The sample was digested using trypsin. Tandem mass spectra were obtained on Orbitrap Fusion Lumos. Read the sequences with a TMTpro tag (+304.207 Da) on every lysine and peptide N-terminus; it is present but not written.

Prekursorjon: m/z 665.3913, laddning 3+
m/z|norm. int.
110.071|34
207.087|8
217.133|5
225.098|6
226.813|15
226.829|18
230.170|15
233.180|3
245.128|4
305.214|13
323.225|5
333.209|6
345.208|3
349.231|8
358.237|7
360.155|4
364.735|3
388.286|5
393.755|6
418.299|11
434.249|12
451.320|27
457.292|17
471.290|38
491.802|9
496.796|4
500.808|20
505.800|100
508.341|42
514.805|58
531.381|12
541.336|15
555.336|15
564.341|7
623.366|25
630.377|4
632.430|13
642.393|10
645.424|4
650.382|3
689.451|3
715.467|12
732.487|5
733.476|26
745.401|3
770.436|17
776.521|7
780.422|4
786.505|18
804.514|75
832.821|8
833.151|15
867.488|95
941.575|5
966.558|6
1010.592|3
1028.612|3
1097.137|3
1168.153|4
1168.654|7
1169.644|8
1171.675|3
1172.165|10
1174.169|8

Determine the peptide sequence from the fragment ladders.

The precursor is at m/z 665.3913, its charge is 3+, and its neutral mass is 1993.152 Da.

y ions read from the C-terminal end; the starting point is water plus a proton (19.018):
y1 451.320: +432.302 = K(+304.21)
y2 508.341: +57.021 = G
y3 623.366: +115.025 = D
y4 770.436: +147.070 = F
y5 867.488: +97.052 = P
y6 966.558: +99.070 = V
Delta (MH+ - last y): 1027.60 = residues not identified by this step

We read the b series from the N-terminus, starting from a proton (1.007):
b1 418.299: +417.292 = L/I with the terminal +304.21
b2 531.381: +113.082 = L/I
b3 632.430: +101.049 = T
b4 733.476: +101.046 = T
b5 804.514: +71.038 = A
b6 941.575: +137.061 = H
b7 1028.612: +87.037 = S

Matched peptide: LLTTAHSVPFDGK. Calculated mass: 1993.149 Da. The mass differences alone cannot distinguish L from I.

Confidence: secure
Labelled peaks: 505.800: b7-H2O++; 867.488: y5; 804.514: b5; 514.805: b7++; 508.341: y2; 471.290: b6++; 110.071: immonium H; 451.320: y1; 733.476: b4; 623.366: y3; 786.505: b5-H2O; 770.436: y4; 555.336: b8-H2O++; 305.214: whole tag; 632.430: b3; 434.249: y5++; 715.467: b4-H2O; 531.381: b2; 418.299: b1; 207.087: internal HS-H2O; 564.341: b8++; 776.521: a5; 966.558: y6; 225.098: internal HS; 217.133: internal PF-CO; 941.575: b6; 245.128: internal PF; 780.422: y12-NH3++; 360.155: internal PFD; 1028.612: b7; 1010.592: b7-H2O